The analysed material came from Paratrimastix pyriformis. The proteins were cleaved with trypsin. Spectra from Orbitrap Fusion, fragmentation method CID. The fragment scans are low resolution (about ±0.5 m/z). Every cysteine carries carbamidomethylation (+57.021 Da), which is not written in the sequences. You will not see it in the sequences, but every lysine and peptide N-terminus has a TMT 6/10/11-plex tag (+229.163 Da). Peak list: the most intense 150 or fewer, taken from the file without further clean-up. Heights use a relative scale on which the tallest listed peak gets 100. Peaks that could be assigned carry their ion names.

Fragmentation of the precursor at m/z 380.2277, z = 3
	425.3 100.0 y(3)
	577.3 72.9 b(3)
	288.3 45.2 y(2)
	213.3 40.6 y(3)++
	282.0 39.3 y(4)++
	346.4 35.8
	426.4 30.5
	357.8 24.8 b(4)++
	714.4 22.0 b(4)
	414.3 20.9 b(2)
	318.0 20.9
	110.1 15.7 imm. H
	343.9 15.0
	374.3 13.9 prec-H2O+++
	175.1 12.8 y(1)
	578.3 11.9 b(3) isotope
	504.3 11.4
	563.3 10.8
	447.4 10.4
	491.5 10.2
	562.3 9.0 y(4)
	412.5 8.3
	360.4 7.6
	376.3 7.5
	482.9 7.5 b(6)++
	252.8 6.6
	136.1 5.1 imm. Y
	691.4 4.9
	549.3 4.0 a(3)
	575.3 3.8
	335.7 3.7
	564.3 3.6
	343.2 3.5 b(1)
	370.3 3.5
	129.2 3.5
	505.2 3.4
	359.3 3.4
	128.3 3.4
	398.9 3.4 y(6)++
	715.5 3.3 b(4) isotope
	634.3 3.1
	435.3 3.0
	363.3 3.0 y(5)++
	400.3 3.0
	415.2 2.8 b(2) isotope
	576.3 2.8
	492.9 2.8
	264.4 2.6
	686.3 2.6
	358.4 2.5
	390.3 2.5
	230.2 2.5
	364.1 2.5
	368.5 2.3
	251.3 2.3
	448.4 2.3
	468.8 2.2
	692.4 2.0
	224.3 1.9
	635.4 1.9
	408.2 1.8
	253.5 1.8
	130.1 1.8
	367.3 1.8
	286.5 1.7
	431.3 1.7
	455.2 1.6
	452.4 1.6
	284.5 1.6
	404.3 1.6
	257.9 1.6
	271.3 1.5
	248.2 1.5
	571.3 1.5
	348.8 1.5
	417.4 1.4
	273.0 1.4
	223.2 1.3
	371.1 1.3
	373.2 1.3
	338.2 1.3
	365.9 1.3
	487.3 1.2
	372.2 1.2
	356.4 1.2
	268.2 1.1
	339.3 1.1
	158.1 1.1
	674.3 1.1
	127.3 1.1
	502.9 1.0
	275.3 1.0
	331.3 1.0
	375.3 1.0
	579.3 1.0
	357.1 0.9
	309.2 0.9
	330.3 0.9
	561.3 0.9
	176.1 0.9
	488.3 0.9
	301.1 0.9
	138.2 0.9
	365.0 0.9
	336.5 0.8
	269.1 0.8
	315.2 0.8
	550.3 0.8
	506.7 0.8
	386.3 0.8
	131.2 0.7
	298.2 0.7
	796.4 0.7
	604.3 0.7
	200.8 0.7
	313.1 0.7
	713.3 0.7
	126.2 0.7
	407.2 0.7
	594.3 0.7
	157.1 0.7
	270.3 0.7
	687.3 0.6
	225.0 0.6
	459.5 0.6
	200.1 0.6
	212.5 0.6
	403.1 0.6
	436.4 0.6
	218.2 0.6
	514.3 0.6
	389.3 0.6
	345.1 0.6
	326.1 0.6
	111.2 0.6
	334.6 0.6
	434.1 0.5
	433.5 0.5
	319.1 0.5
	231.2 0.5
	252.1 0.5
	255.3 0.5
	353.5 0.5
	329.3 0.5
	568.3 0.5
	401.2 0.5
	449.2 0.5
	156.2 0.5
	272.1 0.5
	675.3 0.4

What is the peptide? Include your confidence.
{"LAYHHLR": "secure"}

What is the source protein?
dihydropyrimidinase (PAPYR_3271, A0ABQ8UQ69), residues 490 to 496.

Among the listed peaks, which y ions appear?
y1, y2, y3, y4, y5 and y6.